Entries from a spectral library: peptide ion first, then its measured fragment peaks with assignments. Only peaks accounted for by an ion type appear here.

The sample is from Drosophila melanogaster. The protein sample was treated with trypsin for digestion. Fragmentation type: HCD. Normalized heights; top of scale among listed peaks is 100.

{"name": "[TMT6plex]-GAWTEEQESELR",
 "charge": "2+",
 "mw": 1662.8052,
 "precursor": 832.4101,
 "ions": [[101.071, 11, "imm(Q)"], [102.055, 21, "imm(E)"], [112.087, 13, "imm(R-NH3)"], [158.092, 31, "y1-NH3"], [159.092, 24, "imm(W)"], [175.119, 82, "y1"], [199.072, 15, "internal ES-H2O"], [217.082, 20, "internal ES"], [230.170, 100, "intact tag"], [231.098, 19, "internal TE"], [240.098, 20, "internal EQ-H2O"], [258.108, 15, "internal EQ"], [259.197, 9, "a1"], [271.177, 18, "y2-NH3"], [287.191, 32, "b1"], [288.203, 44, "y2"], [330.233, 45, "a2"], [358.228, 48, "b2"], [504.277, 16, "y4"], [516.315, 20, "a3"], [544.308, 28, "b3"], [627.344, 10, "b4-H2O"], [645.355, 22, "b4"], [746.403, 9, "a5"], [774.399, 24, "b5"], [903.443, 26, "b6"]]}
Conf.: 99%

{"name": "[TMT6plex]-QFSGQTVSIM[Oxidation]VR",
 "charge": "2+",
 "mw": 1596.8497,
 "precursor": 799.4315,
 "ions": [[158.093, 7, "y1-NH3"], [175.119, 33, "y1"], [230.171, 58, "intact tag"], [274.188, 6, "y2"], [330.235, 17, "a1"], [358.230, 30, "b1"], [477.302, 8, "a2"], [505.298, 11, "b2"], [592.331, 10, "b3"], [767.435, 100, "prec-CH4SO(2+)"], [777.411, 17, "b5"], [860.449, 6, "b6-H2O"], [878.459, 18, "b6"], [942.539, 9, "y9-CH4SO"], [977.528, 12, "b7"], [1029.573, 16, "y10-CH4SO"], [1046.550, 9, "b8-H2O"], [1064.561, 16, "b8"], [1176.640, 23, "y11-CH4SO"]]}
Conf.: 99%

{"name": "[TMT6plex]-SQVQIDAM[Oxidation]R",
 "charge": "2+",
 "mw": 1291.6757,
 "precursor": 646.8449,
 "ions": [[112.087, 5, "imm(R-NH3)"], [158.093, 9, "y1-NH3"], [175.119, 26, "y1"], [230.170, 37, "intact tag"], [289.208, 4, "a1"], [317.203, 9, "b1"], [329.194, 41, "y3-CH4SO"], [393.193, 5, "y3"], [417.267, 4, "a2"], [445.262, 21, "b2"], [516.335, 11, "a3"], [544.331, 18, "b3"], [614.847, 100, "prec-CH4SO(2+)"], [644.395, 4, "a4"], [672.389, 25, "b4"], [685.365, 5, "y6-CH4SO"], [757.479, 6, "a5"], [784.431, 4, "y7-CH4SO"], [785.475, 9, "b5"], [872.507, 6, "a6"], [900.501, 31, "b6"], [912.491, 5, "y8-CH4SO"], [971.536, 6, "b7"]]}
Conf.: 99%